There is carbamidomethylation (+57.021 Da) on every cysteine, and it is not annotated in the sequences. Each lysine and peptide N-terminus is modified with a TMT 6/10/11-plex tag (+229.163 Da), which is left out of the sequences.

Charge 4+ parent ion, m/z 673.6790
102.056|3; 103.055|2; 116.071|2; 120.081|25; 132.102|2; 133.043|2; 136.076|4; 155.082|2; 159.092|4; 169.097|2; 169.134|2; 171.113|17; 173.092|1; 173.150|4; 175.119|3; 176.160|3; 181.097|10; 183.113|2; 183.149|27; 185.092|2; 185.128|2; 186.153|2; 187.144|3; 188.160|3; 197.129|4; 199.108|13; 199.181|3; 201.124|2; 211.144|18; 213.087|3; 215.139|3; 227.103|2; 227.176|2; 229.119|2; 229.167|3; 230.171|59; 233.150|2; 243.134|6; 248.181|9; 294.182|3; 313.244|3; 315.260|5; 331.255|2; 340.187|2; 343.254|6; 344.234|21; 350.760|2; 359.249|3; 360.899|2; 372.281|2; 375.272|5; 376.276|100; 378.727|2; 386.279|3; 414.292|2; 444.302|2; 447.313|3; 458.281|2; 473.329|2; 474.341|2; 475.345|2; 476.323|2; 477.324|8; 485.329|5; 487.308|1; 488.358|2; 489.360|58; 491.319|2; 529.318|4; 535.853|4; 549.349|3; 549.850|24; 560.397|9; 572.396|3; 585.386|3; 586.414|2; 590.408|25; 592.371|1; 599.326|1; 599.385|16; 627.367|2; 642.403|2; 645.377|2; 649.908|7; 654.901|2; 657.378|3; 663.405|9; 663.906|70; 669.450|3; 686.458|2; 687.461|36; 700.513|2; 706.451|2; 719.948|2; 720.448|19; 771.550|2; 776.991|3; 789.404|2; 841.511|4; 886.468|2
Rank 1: LKAPTEVEILEPLIPTIK
P(correct): 99%
Calculated monoisotopic mass: 2690.6806 Da
Matched intensity: 76%
Measured neutral mass: 2690.687 Da
Residues whose order the peaks leave open: P4-T5, P12-I14
Peaks accounted for:
102.056 immonium E
169.097 internal AP
171.113 internal PT-CO
181.097 internal PT-H2O
183.149 internal PL-CO
187.144 internal TI-CO
197.129 internal TI-H2O
199.108 internal PT
199.181 internal IL-CO
201.124 internal EV-CO
211.144 internal PL
215.139 internal TI
227.103 internal EP
227.176 internal IL
229.119 internal EV
230.171 intact tag
243.134 internal EI
315.260 a1
340.187 internal LEP
343.254 b1
344.234 y4²⁺
350.760 b2²⁺
359.249 y1-NH3
376.276 y1
386.279 b3²⁺
476.323 b5-H2O²⁺
485.329 b5²⁺
489.360 y2
549.850 b6²⁺
572.396 y3-H2O
590.408 y3
599.385 b7²⁺
654.901 b8-H2O²⁺
663.906 b8²⁺
669.450 y4-H2O
687.461 y4
700.513 b2
720.448 b9²⁺
771.550 b3
776.991 b10²⁺
841.511 b11²⁺

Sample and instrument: Sampled organism(s): Emiliania huxleyi. The protease here was trypsin. How were the spectra acquired? On Q Exactive HF, using HCD.